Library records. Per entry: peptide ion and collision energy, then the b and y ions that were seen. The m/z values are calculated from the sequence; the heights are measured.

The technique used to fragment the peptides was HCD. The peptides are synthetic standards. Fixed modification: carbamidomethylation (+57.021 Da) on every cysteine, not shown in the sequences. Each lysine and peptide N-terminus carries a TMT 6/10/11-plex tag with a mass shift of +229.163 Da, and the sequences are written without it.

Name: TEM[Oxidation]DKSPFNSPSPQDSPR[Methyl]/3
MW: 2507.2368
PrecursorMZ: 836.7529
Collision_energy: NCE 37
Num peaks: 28
189.135 22 y1
286.187 13 y2
331.218 15 b1
357.182 6 y6++
373.219 100 y3
449.225 1 y8++
460.260 15 b2
488.246 4 y4
540.294 3 b5++
583.810 8 b6++
607.296 1 b3
616.305 2 y5
705.871 3 b8++
713.358 14 y6
722.323 6 b4
762.892 6 b9++
800.390 6 y7
806.408 6 b10++
893.968 10 y14++
897.442 25 y8
898.451 19 b12++
951.481 2 y15++
984.474 11 y9
1068.520 1 b15++
1098.517 7 y10
1245.586 2 y11
1342.639 10 y12
1429.671 2 y13

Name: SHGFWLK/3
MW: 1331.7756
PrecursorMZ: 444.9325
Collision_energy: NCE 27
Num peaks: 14
227.634 43 b2++
245.184 9 y2++
256.145 100 b3++
317.202 4 b1
329.679 56 b4++
338.223 11 y3++
376.276 93 y1
422.719 28 b5++
454.261 8 b2
479.261 9 b6++
489.360 66 y2
511.283 16 b3
658.351 26 b4
675.439 22 y3

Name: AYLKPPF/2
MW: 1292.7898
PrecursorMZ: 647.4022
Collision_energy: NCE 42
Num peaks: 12
166.086 2 y1
263.139 81 y2
301.207 69 b1
360.192 100 y3
464.271 90 b2
467.810 59 b4++
516.336 5 b5++
577.355 61 b3
717.450 12 y4
830.534 2 y5
934.613 4 b4
993.597 2 y6

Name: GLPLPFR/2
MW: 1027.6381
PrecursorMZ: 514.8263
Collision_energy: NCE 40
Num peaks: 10
175.119 81 y1
287.192 42 b1
322.187 3 y2
400.276 100 b2
419.240 16 y3
497.328 18 b3
532.324 1 y4
610.413 52 b4
629.377 18 y5
742.461 2 y6

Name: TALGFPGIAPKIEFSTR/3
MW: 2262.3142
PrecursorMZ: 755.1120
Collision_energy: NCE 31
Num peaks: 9
510.267 33 y4
572.361 33 b4
603.856 100 y8++
639.374 67 y9++
719.429 100 b5
772.954 67 y12++
873.503 33 b7
877.534 33 b13++
1206.704 33 y8